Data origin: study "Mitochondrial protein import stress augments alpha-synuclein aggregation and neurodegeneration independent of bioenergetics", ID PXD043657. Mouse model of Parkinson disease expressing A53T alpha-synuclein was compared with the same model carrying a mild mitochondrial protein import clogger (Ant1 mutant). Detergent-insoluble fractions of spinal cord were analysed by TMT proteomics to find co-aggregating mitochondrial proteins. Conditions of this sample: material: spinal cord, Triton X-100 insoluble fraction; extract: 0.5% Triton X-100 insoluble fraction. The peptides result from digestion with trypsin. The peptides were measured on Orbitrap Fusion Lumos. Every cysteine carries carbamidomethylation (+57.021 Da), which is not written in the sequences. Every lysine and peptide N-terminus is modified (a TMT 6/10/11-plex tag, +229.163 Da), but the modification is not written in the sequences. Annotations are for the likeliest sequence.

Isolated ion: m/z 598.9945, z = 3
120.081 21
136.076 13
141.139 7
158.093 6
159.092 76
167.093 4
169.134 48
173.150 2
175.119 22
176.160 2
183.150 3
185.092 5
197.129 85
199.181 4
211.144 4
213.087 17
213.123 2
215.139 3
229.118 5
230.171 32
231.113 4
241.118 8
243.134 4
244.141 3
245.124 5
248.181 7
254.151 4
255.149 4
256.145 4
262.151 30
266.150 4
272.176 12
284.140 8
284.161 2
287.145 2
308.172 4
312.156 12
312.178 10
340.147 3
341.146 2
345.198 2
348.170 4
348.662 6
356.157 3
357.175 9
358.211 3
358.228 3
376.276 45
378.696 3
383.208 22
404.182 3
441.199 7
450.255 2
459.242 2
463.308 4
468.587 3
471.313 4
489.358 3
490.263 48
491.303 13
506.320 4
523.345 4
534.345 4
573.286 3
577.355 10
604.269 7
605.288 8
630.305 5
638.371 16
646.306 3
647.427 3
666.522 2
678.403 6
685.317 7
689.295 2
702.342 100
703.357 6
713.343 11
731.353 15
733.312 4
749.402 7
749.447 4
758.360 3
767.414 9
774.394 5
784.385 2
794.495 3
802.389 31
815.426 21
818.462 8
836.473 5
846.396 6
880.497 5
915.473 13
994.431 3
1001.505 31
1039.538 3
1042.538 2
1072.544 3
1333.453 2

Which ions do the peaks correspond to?
376.276  y(1)
491.303  y(2)
638.371  y(3)
767.414  y(4)
880.497  y(5)
345.198  b(1)
459.242  b(2)
573.286  b(3)
630.305  b(4)
731.353  b(5)
802.389  b(6)
915.473  b(7)
749.402  y(4)-H2O
713.343  b(5)-H2O
784.385  b(6)-H2O
703.357  a(5)
774.394  a(6)
120.081  Imm-F
230.171  whole tag

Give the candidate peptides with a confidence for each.
  DNNGTALLEFDK (prob. 0.99)

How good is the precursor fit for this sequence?
A theoretical m/z of 598.9928 puts the error at +2.9 ppm.

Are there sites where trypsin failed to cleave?
It has none.